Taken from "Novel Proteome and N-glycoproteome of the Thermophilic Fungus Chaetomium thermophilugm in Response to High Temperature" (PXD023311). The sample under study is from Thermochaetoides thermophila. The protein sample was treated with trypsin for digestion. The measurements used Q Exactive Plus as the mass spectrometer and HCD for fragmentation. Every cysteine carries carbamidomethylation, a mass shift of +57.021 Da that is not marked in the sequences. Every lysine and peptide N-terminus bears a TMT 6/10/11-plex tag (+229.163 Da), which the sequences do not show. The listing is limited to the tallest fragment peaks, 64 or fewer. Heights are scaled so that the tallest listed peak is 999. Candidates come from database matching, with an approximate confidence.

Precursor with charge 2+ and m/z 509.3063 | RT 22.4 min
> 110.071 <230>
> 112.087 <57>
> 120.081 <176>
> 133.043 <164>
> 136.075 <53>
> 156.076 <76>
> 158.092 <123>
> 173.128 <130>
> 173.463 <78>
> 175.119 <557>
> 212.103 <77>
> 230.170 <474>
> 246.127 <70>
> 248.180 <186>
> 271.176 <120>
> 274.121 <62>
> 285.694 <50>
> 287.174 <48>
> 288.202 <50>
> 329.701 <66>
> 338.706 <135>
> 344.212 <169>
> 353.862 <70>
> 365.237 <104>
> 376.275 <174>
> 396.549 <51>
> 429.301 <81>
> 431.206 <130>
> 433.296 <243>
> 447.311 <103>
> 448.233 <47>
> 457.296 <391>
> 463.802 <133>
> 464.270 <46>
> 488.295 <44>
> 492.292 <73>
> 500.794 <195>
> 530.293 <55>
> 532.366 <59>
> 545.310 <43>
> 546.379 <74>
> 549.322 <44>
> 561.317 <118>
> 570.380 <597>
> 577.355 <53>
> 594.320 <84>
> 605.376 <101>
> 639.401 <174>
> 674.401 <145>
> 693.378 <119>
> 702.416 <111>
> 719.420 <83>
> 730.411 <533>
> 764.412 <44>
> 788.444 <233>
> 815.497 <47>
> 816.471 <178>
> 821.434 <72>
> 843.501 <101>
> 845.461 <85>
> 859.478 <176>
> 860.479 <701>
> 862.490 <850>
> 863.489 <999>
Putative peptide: NILAMAR
Confidence in the match: medium, 80%
Competing matches: anything else - very low, 20%
Interpreted peaks: 175.119 is y1, 448.233 is y4, 561.317 is y5, 674.401 is y6, 344.212 is b1, 457.296 is b2, 570.380 is b3, 843.501 is b6, 158.092 is y1-NH3, 431.206 is y4-NH3, 429.301 is a2, 815.497 is a6, 500.794 is precursor-NH3++, 274.121 is internal AMA, 112.087 is immonium R-NH3, 230.170 is whole tag